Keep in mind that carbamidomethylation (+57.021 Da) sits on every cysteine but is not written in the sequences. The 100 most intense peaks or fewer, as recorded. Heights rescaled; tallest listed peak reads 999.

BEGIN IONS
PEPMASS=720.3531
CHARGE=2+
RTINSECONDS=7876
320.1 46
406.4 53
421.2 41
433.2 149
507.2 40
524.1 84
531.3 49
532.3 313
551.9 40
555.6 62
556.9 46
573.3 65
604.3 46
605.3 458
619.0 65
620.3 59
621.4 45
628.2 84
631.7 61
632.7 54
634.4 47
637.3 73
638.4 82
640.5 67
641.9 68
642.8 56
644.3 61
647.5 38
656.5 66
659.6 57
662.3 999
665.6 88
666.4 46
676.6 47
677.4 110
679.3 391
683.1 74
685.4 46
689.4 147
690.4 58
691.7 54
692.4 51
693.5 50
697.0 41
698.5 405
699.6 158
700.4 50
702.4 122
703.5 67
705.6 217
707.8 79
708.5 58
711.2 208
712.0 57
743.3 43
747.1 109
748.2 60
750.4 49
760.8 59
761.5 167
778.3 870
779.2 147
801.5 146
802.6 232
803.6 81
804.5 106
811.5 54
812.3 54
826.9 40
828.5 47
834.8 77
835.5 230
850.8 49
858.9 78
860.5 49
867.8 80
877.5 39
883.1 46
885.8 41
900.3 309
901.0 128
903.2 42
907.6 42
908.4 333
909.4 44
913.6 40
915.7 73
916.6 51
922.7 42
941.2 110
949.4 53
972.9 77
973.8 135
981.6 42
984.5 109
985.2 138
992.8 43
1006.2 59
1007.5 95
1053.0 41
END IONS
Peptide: [Carbamyl]-EFIVFVGPSGCGK
Match confidence: 0.90
Could also be: -
Chemical formula: C65H98N16O19S; Theoretical neutral mass: 1438.6915 Da; Error: +0.1 ppm; Explained intensity: 41%; Cleavages seen: 7 of 12; Protein: Oligosaccharides import ATP-binding protein MsmX (msmX, P94360); Taxon: Bacillus subtilis; Observed mass: 1438.692 Da; Stretches of unproven order: E1-F2, P8-S9, G10-K13
Interpreted peaks:
320.1  b2
421.2  y4
433.2  b3
532.3  b4
605.3  y6
644.3  y7-H2O
662.3  y7
679.3  b5
711.2  p-H2O++
761.5  y8
778.3  b6
779.2  b6 13C
835.5  b7
908.4  y9
909.4  y9 13C
1007.5  y10

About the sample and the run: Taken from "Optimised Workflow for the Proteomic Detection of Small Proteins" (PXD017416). The sample material stems from Bacillus subtilis subsp. subtilis str. 168. Sample conditions: strain: 168 trp+; material: cells; extract: Lys-C digest; method: LTQ Orbitrap Elite, CID. Fragmented by CID. The fragment scans are low resolution (about ±0.5 m/z).